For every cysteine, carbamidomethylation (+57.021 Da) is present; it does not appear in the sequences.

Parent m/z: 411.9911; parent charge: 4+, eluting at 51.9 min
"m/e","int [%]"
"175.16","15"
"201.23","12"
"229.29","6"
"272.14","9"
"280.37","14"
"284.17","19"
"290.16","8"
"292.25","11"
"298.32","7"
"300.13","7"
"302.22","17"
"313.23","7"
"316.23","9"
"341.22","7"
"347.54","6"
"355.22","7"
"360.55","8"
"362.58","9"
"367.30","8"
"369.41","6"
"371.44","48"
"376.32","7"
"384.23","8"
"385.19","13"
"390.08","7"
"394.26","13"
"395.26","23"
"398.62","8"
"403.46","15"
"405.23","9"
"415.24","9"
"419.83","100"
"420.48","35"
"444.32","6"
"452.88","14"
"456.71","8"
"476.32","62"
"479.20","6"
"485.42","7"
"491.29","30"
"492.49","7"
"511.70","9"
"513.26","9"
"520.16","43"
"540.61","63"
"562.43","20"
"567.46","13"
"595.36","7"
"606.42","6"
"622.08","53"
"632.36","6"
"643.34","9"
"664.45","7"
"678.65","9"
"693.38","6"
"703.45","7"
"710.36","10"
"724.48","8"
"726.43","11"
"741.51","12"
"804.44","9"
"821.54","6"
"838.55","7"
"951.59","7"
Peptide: SSDLYKLPPSLLRR (confidence 99%)
PTMs: none; Intensity explained: 59%; Backbone bonds with an ion: 8 of 13; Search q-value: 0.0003; Protein match: Tachykinin-3 (TAC3, A0ABM5FCP6); Residues: 212-225; Observed mass: 1643.935 Da
Identified fragments:
- 419.83: y7²⁺
- 540.61: y9²⁺
- 476.32: y8²⁺
- 622.08: y10²⁺
- 371.44: y6²⁺
- 520.16: y13³⁺
- 491.29: y12³⁺ or b13³⁺
- 395.26: b7-H2O²⁺
- 175.16: y1 or b2
- 452.88: b8²⁺ or y11³⁺
- 280.37: y7³⁺
- 385.19: b4-H2O
- 741.51: y6
- 678.65: y11²⁺
- 415.24: y10³⁺
- 272.14: b3-H2O
- 724.48: y6-NH3
- 290.16: b3
- 838.55: y7
- 951.59: y8
- 313.23: y2-H2O
- 821.54: y7-NH3
- 444.32: y3

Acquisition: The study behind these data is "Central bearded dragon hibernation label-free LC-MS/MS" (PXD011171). The sample is from Pogona vitticeps. The study profiles transcriptome and proteome changes across the hibernation season in a reptile, the central bearded dragon. Brain, heart and skeletal muscle were taken from three male animals per time point; proteomics compared late hibernation with 2 months post-arousal using label-free quantification. Digestion of the proteins employed trypsin. The mass spectrometer used for acquisition was Orbitrap Fusion Lumos. Fragments were measured at unit resolution, so match them within 0.5 m/z.